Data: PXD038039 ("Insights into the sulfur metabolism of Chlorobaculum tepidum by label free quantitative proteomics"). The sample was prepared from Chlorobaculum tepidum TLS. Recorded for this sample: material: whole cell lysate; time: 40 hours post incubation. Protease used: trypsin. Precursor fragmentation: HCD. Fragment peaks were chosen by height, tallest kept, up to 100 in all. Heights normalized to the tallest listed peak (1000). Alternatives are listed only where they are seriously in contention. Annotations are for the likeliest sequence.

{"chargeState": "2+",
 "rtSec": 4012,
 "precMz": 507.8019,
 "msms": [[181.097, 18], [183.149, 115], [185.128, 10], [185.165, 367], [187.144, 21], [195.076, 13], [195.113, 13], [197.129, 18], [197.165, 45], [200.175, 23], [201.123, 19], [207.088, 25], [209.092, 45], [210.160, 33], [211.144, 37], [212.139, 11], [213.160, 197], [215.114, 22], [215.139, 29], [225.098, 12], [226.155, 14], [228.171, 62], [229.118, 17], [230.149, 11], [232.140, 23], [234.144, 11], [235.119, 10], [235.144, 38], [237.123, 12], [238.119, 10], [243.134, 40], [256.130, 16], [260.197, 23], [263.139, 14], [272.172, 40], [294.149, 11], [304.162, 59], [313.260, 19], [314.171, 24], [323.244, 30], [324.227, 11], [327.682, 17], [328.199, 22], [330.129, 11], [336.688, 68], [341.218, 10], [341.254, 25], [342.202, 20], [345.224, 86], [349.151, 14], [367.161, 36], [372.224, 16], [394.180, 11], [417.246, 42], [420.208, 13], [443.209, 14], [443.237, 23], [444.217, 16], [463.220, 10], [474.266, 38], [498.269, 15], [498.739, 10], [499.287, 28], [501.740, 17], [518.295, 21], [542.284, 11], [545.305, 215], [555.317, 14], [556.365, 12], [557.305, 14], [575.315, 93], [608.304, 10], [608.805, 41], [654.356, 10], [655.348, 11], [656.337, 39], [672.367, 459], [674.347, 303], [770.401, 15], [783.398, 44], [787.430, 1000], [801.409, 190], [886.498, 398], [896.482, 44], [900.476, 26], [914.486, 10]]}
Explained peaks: 200.175 -> a(2), 210.160 -> b(2)-H2O, 211.144 -> b(2)-NH3, 215.114 -> y(2)-NH3, 215.139 -> int(LE-CO), 228.171 -> b(2), 232.140 -> y(2), 243.134 -> int(LE), 313.260 -> a(3), 314.171 -> int(LEA), 323.244 -> b(3)-H2O, 324.227 -> b(3)-NH3, 328.199 -> y(3)-NH3, 330.129 -> int(EAE), 341.254 -> b(3), 345.224 -> y(3), 474.266 -> y(4), 499.287 -> parent-NH3++, 545.305 -> y(5), 656.337 -> y(6)-H2O, 674.347 -> y(6), 770.401 -> y(7)-NH3, 787.430 -> y(7), 886.498 -> y(8)
Best match: KVLEAEIGR
Match confidence: confident, 99%
Mods: none
Elemental formula: C44H79N13O14
Calculated monoisotopic mass: 1013.5869 Da
Intensity explained: 50%
Cleavages seen: 7 of 8
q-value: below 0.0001
Observed mass: 1013.589 Da
Probable co-eluting peptide: LVEPGTIER/2 at m/z 507.28, with 213.160 -> b(2), 304.162 -> y(2), 342.202 -> b(3), 417.246 -> y(3), 518.295 -> y(4), 575.315 -> y(5), 672.367 -> y(6), 801.409 -> y(7), 900.476 -> y(8)